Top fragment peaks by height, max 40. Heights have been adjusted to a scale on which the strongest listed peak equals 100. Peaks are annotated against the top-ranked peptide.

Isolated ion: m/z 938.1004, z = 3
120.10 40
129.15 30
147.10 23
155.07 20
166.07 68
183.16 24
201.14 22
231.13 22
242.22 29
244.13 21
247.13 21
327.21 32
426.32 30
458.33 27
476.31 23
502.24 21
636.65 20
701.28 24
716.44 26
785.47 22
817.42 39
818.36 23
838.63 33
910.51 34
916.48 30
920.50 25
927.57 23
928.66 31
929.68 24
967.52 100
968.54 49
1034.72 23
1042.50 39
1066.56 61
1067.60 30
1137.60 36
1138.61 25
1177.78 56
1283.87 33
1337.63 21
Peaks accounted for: imm. F at 120.10 | y1-H2O at 129.15 | y1 at 147.10 | b2 at 155.07 | y2-H2O at 242.22 | b5 at 426.32 | y4-H2O at 458.33 | y4 at 476.31 | b13-H2O++ at 701.28 | b16++ at 838.63 | y8 at 910.51 | b9 at 927.57 | y9 at 967.52 | y9 isotope at 968.54 | y20-H2O++ at 1034.72 | b10 at 1042.50 | y10 at 1066.56 | y10 isotope at 1067.60 | y11 at 1137.60 | y11 isotope at 1138.61
Ranked matches:
1. GPIASWDEADFTEANAAVGGFTESEIK (prob. 0.90)
PTMs: none
Chemical formula: C124H182N30O45
Error: -2.9 ppm
Share of listed intensity explained: 55%
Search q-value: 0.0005
Protein: WAP domain-containing protein (A0A913XG69)
Position in protein: 1095-1121
Residues whose order the peaks leave open: G1-P2, I3-S5, W6-A9, F11-A16, G20-E23, S24-I26

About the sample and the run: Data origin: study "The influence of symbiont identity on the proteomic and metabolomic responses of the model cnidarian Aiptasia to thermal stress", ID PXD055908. organism=Exaiptasia diaphana. Sample details: material: host tissue fraction (symbionts removed). Peptides were generated by digestion with trypsin. Measured on Orbitrap Fusion Lumos (HCD). Fragment tolerance: 0.5 m/z.